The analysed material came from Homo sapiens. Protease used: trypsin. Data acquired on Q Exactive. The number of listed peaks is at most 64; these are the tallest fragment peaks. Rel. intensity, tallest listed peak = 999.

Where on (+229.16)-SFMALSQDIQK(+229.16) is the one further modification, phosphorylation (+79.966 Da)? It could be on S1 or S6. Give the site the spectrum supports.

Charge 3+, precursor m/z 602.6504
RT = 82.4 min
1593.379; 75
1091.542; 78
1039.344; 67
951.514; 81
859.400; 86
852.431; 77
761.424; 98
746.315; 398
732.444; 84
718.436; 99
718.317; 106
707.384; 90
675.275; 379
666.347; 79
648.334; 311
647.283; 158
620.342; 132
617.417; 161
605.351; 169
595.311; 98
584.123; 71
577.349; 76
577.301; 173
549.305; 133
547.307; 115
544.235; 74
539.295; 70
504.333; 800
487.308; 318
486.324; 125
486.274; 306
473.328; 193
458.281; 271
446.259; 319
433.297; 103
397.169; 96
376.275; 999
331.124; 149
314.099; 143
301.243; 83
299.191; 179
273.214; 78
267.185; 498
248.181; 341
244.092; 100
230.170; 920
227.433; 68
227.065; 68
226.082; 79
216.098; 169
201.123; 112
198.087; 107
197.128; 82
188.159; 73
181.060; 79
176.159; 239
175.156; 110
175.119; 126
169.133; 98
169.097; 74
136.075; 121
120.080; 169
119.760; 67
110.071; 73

Ion evidence (b1 at 397.169, b3 at 675.275 and b4 at 746.315) fits S1, not S6. Site assignment: S1 ((+229.16)-S(+79.97)FMALSQDIQK(+229.16)).

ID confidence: firm, 99%
Annotated peaks:
120.080 imm F
198.087 internal SQ-H2O
201.123 internal LS
216.098 internal SQ
230.170 cleaved tag
244.092 internal QD
331.124 internal SQD
376.275 y1
397.169 b1
446.259 b2-H3PO4
486.324 y2-H2O
487.308 y2-NH3
504.333 y2
544.235 b2
577.301 b3-H3PO4
617.417 y3
647.283 a3
648.334 b4-H3PO4
675.275 b3
718.317 a4
732.444 y4
746.315 b4
761.424 b5-H3PO4
859.400 b5
1091.542 b8-H3PO4